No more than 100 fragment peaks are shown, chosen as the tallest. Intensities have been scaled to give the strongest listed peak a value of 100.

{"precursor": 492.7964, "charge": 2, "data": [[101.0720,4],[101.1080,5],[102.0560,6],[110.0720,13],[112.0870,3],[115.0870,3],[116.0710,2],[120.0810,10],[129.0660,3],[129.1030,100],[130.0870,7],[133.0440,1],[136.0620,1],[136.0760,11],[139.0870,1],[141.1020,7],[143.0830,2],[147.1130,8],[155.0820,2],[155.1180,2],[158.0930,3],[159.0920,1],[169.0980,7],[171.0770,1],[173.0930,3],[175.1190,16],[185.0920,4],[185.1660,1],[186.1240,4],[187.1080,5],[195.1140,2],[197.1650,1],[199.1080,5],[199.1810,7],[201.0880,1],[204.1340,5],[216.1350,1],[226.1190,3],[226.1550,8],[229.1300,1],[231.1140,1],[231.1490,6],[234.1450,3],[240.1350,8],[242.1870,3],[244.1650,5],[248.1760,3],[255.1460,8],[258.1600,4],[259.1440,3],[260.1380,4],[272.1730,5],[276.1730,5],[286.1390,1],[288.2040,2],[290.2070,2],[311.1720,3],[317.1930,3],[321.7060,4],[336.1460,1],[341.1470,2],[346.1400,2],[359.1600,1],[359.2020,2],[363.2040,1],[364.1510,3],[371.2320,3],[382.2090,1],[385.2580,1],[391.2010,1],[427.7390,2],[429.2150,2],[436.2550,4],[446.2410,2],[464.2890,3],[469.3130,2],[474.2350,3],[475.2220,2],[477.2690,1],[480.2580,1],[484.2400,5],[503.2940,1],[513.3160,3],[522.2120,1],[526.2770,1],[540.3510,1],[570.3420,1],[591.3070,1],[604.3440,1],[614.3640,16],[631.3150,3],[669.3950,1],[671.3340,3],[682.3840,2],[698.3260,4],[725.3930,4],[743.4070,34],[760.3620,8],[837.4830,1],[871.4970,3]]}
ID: LKETQLPR
Confidence: confident
PTMs: none; Chemical formula: C43H77N13O13; Theoretical neutral mass: 983.5764 Da; Matched intensity: 27%; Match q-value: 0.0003; Protein: DNA-directed RNA polymerases I, II, and III subunit RPABC1 (NCU05305, Q7S8Z5); Residues: 189-196; Neutral mass: 983.578 Da
Peak labels:
| m/z | ion |
|---|---|
| 101.0720 | imm(Q) |
| 101.1080 | imm(K) |
| 102.0560 | imm(E) |
| 112.0870 | imm(R-NH3) |
| 158.0930 | y1-NH3 |
| 175.1190 | y1 |
| 242.1870 | b2 |
| 255.1460 | y2-NH3 |
| 272.1730 | y2 |
| 341.1470 | int ETQ-H2O |
| 359.1600 | int ETQ |
| 363.2040 | y6-H2O^2+ |
| 371.2320 | b3 |
| 385.2580 | y3 |
| 427.7390 | y7-NH3^2+ |
| 436.2550 | y7^2+ |
| 513.3160 | y4 |
| 614.3640 | y5 |
| 725.3930 | y6-H2O |
| 743.4070 | y6 |
| 871.4970 | y7 |

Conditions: Taxonomy: Neurospora crassa. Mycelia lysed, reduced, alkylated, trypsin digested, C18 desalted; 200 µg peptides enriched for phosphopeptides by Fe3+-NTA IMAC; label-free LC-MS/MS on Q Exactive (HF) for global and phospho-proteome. The sample: strain: FGSC 2489; genotype: wild type; medium: Vogel's salts, pre-grown on 2% sucrose; treatment: cellobiose; dose: 0.5%; time: 2 minute. Proteolysis was carried out with trypsin.